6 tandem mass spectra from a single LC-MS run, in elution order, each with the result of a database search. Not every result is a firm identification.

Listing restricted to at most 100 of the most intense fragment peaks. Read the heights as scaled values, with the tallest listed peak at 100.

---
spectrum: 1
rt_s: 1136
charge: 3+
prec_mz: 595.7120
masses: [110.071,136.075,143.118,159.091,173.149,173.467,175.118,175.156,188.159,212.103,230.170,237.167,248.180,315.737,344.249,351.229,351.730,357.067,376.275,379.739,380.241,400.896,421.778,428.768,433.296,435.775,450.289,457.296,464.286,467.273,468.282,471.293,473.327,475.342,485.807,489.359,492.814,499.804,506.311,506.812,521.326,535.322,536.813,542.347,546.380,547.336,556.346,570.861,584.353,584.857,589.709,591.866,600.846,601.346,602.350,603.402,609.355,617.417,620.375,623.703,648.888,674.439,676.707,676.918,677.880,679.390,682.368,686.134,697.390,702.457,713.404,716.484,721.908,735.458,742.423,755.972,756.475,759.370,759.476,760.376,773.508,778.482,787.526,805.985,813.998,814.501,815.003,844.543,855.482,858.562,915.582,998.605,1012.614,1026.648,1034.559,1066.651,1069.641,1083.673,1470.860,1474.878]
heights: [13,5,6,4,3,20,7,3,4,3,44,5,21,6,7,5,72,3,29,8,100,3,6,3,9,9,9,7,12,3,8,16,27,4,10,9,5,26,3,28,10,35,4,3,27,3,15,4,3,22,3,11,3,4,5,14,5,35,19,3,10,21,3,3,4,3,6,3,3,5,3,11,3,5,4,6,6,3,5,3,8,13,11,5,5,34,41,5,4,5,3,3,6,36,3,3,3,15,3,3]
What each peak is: 376.275: y1 | 489.359: y2 | 546.380: y3 | 617.417: y4 | 716.484: y5 | 787.526: y6 | 858.562: y7 | 1026.648: y9 | 759.476: b2 | 380.241: b2^2 | 428.768: b3^2 | 464.286: b4^2 | 998.605: b5 | 499.804: b5^2 | 1069.641: b6 | 535.322: b6^2 | 584.857: b7^2 | 620.375: b8^2 | 648.888: b9^2 | 589.709: p-H2O^3 | 230.170: whole tag
ID: (tmt)-K(tmt)D(cam)PAAAVAGLK(tmt)
Certainty: moderate, 75%
Competing matches: none

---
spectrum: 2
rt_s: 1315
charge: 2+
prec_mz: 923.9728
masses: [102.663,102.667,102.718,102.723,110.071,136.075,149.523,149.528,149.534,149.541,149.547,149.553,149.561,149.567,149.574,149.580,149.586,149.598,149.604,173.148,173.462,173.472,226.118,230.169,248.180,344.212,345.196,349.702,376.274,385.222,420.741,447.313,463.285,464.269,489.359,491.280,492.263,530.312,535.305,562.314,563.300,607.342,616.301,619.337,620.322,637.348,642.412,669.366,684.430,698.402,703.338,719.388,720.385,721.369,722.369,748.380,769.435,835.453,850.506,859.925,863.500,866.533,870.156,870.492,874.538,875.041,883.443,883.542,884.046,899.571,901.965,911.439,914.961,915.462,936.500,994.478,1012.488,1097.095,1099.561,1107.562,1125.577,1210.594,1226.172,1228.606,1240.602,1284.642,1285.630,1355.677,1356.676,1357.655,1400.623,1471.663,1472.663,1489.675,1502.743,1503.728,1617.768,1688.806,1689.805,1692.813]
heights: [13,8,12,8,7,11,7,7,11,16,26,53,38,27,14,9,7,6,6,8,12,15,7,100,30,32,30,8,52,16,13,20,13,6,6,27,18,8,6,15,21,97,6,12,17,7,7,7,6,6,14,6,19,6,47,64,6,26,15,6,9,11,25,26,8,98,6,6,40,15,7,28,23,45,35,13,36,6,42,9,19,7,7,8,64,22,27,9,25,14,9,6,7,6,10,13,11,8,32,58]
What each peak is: 376.274: y1 | 447.313: y2 | 607.342: y3 | 722.369: y4 | 835.453: y5 | 936.500: y6 | 1099.561: y7 | 1284.642: y9 | 1355.677: y10 | 1502.743: y11 | 345.196: b1 | 492.263: b2 | 563.300: b3 | 620.322: b4 | 748.380: b5 | 911.439: b6 | 1012.488: b7 | 1125.577: b8 | 1240.602: b9 | 1400.623: b10 | 1471.663: b11 | 1210.594: y8-NH3 | 994.478: b7-H2O | 1107.562: b8-H2O | 464.269: a2 | 535.305: a3 | 720.385: a5 | 883.443: a6 | 914.961: p-H2O^2 | 915.462: p-NH3^2 | 136.075: Imm-Y | 230.169: whole tag | 1472.663: b11 13C
ID: (tmt)-N(deam)FAGQYTIDC(cam)AK(tmt)
Certainty: moderate, 80%
Competing matches: (tmt)-NFAGQ(deam)YTIDC(cam)AK(tmt) (very low, 20%)
Positional isomers that this scan does not fully resolve.

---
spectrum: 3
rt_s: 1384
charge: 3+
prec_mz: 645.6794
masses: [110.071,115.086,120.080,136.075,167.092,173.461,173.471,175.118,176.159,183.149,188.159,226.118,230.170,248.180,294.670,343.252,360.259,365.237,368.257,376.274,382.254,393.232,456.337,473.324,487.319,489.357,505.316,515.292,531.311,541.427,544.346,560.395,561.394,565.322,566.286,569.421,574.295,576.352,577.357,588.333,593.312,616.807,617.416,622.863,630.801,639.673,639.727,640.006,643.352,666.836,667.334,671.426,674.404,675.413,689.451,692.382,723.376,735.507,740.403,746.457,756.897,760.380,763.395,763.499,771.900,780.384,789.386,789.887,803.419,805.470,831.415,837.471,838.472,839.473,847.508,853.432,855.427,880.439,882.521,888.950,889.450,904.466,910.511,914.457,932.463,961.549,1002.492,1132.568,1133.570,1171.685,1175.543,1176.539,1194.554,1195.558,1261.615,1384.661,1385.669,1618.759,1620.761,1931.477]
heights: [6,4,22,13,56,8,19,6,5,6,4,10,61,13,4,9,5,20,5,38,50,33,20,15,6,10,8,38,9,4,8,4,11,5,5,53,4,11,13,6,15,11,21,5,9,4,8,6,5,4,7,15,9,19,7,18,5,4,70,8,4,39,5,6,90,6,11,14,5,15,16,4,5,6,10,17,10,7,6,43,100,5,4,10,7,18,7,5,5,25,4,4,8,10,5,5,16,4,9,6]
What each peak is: 376.274: y1 | 505.316: y2 | 576.352: y3 | 675.413: y4 | 1261.615: y9 | 666.836: y10^2 | 723.376: y11^2 | 771.900: y12^2 | 393.232: b1 | 674.404: b4 | 837.471: b5 | 763.395: y12-NH3^2 | 365.237: a1 | 639.673: p-H2O^3 | 640.006: p-NH3^3 | 136.075: Imm-Y | 230.170: whole tag | 667.334: y10^2 13C
ID: (tmt)-YPIAYASNEVAEK(tmt) with a sodium ion in place of a proton (+21.982 Da); the site is not settled
Certainty: high, 90%
Competing matches: none

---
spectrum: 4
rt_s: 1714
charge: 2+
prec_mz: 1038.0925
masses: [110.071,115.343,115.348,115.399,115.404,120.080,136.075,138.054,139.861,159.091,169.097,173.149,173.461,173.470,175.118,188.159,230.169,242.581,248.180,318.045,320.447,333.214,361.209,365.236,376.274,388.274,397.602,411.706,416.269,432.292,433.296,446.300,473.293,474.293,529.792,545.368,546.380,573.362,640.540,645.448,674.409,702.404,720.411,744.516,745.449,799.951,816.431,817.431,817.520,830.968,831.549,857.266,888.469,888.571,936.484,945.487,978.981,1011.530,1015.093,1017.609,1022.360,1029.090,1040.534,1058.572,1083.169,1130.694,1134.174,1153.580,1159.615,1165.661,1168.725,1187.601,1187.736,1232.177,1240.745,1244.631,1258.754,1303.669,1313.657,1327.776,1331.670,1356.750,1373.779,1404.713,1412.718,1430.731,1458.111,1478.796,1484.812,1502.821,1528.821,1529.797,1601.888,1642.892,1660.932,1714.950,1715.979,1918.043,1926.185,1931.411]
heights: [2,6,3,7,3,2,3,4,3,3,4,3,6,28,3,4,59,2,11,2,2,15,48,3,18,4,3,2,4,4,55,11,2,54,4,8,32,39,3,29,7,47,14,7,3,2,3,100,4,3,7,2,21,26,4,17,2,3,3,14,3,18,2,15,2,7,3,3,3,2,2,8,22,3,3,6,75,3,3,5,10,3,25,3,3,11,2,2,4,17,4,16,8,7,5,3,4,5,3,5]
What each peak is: 376.274: y1 | 433.296: y2 | 546.380: y3 | 645.448: y4 | 744.516: y5 | 831.549: y6 | 888.571: y7 | 1017.609: y8 | 1130.694: y9 | 1258.754: y11 | 1373.779: y12 | 1502.821: y13 | 1601.888: y14 | 361.209: b1 | 474.293: b2 | 573.362: b3 | 702.404: b4 | 817.431: b5 | 888.469: b6 | 945.487: b7 | 1058.572: b8 | 1244.631: b10 | 1331.670: b11 | 1430.731: b12 | 1529.797: b13 | 1642.892: b14 | 416.269: y2-NH3 | 1240.745: y11-H2O | 1356.750: y12-NH3 | 1484.812: y13-H2O | 1313.657: b11-H2O | 1412.718: b12-H2O | 333.214: a1 | 446.300: a2 | 545.368: a3 | 674.409: a4 | 1303.669: a11 | 1029.090: p-H2O^2 | 230.169: whole tag
ID: (tmt)-MIVEN(deam)AGLEGSVVIGK(tmt)
Certainty: very high, 99%
Competing matches: none
Calculated monoisotopic mass: 2074.1750 Da
Backbone bonds with an ion: 15 of 15
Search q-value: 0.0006

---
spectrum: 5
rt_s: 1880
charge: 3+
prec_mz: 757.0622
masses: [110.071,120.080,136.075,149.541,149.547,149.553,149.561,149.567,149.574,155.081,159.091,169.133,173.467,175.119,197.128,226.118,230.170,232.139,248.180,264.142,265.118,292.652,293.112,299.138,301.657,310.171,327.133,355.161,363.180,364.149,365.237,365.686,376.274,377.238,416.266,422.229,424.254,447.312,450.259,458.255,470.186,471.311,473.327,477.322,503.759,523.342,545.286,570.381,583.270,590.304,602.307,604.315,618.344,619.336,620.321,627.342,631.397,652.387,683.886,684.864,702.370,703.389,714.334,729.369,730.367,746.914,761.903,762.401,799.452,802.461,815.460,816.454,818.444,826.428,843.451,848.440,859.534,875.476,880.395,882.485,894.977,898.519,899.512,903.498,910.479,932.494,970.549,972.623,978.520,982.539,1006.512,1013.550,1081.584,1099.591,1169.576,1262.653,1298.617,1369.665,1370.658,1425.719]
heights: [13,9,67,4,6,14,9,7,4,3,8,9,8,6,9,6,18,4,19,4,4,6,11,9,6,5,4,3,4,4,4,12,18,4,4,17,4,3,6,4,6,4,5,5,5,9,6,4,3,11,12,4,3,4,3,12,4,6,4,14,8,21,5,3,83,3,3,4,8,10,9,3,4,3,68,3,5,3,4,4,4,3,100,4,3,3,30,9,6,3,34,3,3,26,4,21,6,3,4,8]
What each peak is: 175.119: y1 | 232.139: y2 | 363.180: y3 | 590.304: y5 | 703.389: y6 | 802.461: y7 | 899.512: y8 | 450.259: y8^2 | 970.549: y9 | 1099.591: y10 | 1262.653: y11 | 1425.719: y12 | 458.255: b3 | 545.286: b4 | 602.307: b5 | 730.367: b6 | 843.451: b7 | 1006.512: b8 | 1169.576: b9 | 1298.617: b10 | 1369.665: b11 | 882.485: y8-NH3 | 1081.584: y10-H2O | 826.428: b7-NH3 | 702.370: a6 | 815.460: a7 | 978.520: a8 | 169.133: internal-PV-CO | 197.128: internal-PV | 265.118: internal-YE-CO | 293.112: internal-YE | 299.138: internal-YY-CO | 327.133: internal-YY | 364.149: internal-YEA | 424.254: internal-PVLN | 136.075: Imm-Y | 230.170: whole tag | 1370.658: b11 13C
ID: (tmt)-GGNSGQLYYEAPVLNIMGR selected as M+1
Certainty: very high, 99%
Competing matches: none
Calculated monoisotopic mass: 2267.1571 Da
Backbone bonds with an ion: 15 of 18
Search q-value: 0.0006

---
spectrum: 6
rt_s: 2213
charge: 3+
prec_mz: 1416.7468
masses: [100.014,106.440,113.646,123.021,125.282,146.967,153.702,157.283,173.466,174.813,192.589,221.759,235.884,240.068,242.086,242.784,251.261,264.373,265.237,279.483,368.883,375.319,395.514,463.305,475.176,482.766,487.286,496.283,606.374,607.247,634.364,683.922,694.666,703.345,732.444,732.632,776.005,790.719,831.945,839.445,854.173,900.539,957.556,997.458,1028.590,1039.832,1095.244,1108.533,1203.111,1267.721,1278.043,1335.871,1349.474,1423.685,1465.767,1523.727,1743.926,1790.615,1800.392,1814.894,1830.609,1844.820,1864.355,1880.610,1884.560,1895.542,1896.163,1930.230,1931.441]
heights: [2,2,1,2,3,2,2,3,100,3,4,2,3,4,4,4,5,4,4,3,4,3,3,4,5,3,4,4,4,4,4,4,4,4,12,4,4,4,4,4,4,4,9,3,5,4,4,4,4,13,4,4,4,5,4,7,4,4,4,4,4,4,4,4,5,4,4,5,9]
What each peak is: 463.305: y2 | 732.444: y5 | 900.539: y7 | 957.556: y8 | 1028.590: y9 | 1267.721: y12 | 634.364: y12^2 | 1743.926: y16 | 1108.533: b8 | 1523.727: b12
ID: (tmt)-VYSDDGLEQSVTPLVC(cam)VLQAVYQNAPAAAGPAPATSK(tmt) selected as M+2
Certainty: moderate, 80%
Competing matches: (tmt)-VYSDDGLEQ(deam)SVTPLVC(cam)VLQAVYQNAPAAAGPAPATSK(tmt) selected as M+1 (very low, 5%)
A deamidated peptide is hard to tell from a heavier isotope of the unmodified one.

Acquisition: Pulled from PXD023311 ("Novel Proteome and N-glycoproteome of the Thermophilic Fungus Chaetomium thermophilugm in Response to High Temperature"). The biological material was derived from Thermochaetoides thermophila. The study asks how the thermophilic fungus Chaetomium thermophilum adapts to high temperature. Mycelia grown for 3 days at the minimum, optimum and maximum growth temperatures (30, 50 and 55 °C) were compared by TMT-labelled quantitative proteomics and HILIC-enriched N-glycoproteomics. Conditions of this sample: strain: CGMCC 3.17990; material: mycelium; medium: CCM medium; time: 3 days growth; temperature: 30, 50 and 55 °C mixed in one TMT set; fraction: 17. Digestion enzyme: trypsin. Mass spectrometer Q Exactive Plus, fragmentation HCD.